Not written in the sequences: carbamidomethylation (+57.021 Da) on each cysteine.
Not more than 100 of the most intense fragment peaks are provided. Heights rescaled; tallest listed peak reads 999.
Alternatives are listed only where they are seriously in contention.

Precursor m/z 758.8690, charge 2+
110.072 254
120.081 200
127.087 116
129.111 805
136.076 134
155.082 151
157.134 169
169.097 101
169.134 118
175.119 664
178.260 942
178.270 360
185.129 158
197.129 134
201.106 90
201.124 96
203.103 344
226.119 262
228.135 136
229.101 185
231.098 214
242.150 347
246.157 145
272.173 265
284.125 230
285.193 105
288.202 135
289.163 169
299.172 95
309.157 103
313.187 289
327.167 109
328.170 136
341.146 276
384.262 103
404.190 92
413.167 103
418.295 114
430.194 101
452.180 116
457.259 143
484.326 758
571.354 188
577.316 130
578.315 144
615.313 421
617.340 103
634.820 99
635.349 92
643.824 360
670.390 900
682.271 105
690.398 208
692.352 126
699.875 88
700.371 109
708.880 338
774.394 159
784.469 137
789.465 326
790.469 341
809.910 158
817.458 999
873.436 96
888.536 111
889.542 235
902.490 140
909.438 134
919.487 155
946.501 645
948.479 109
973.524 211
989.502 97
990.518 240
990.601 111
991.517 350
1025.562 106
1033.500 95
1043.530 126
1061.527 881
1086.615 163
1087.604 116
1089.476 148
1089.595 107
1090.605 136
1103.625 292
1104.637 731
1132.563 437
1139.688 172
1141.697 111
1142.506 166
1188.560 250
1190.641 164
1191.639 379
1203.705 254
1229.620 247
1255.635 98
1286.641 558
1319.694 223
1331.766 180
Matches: {"TEGPADEFGEPVLR": 0.99}
Chemical formula: C66H101N17O24; Monoisotopic mass: 1515.7205 Da; Precursor mass error: +1.9 ppm; Backbone bonds with an ion: 10 of 13; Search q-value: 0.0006; Protein: Hypothetical conserved protein (RHE_CH00623, Q2KCJ7); Protein positions: 75-88; Neutral mass: 1515.723 Da
Ions assigned: 175.119: y1, 288.202: y2, 484.326: y4, 670.390: y6, 817.458: y7, 946.501: y8, 1061.527: y9, 1132.563: y10, 1229.620: y11, 615.313: y11++, 1286.641: y12, 643.824: y12++, 231.098: b2, 634.820: y12-H2O++, 682.271: b7-H2O, 203.103: a2, 226.119: int GPA, 284.125: int EGP, 341.146: int GPAD, 413.167: int PADE, 120.081: immonium F

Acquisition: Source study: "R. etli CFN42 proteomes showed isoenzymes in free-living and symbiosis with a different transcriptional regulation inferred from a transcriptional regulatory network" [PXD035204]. Organism of origin: Rhizobium etli CFN 42. Comparative proteomics of Rhizobium etli CFN42 grown free-living for 6 h in ammonium-succinate minimal medium versus bacteroids isolated from Phaseolus vulgaris nodules at 18 days post-inoculation. Protein profiles were used to identify condition-specific isoenzymes and to infer transcriptional regulatory networks for each state. Conditions of this sample: strain: CFN42; material: free-living cells; setting: free-living culture; time: 6 h growth; medium: minimal medium with ammonium chloride and succinate. Peptides were produced with trypsin as the protease. These are HCD spectra acquired on LTQ.